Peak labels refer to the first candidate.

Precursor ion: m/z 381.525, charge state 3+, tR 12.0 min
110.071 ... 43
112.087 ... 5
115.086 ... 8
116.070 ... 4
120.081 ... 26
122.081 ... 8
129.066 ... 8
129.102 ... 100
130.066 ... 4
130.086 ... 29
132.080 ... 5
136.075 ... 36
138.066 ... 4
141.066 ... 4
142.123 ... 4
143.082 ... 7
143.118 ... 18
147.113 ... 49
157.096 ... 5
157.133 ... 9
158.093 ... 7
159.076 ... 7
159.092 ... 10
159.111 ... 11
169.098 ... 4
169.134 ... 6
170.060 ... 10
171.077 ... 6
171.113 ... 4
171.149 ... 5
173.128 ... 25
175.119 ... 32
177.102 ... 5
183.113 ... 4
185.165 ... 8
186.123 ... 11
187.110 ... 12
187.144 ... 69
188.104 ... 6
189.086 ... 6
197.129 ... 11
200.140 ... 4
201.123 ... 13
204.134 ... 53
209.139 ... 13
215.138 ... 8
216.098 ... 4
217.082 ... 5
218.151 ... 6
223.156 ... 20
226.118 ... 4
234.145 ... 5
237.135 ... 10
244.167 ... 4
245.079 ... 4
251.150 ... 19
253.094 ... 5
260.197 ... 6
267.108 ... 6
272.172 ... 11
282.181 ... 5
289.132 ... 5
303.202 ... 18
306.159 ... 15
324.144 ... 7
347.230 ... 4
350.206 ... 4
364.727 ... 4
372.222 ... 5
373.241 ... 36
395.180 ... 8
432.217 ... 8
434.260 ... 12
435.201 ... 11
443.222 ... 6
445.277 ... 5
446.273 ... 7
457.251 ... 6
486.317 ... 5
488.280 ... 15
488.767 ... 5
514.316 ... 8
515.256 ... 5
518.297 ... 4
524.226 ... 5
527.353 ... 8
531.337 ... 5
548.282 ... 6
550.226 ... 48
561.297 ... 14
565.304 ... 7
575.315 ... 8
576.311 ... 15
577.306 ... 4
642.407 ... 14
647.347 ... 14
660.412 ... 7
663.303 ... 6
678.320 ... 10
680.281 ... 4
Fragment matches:
Imm-H	110.071
y1-H2O	129.102
y1-NH3	130.086
y1	147.113
Imm-W	159.092
y2-H2O	186.123
y2-NH3	187.110
b3-H2O++	189.086
y2	204.134
y3	303.202
b3	395.180
y9++	443.222
y5	445.277
b4	524.226
b6-H2O	680.281
Proposed peptide: AWHESSAAVGK, firm, 99%
Bonds covered: 7 of 10

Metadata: Sample conditions: organism: human gut metagenome; material: feces (ex vivo cultured gut microbiota). Digestion of the proteins employed trypsin. Recorded with HCD fragmentation (instrument: Orbitrap Exploris 480).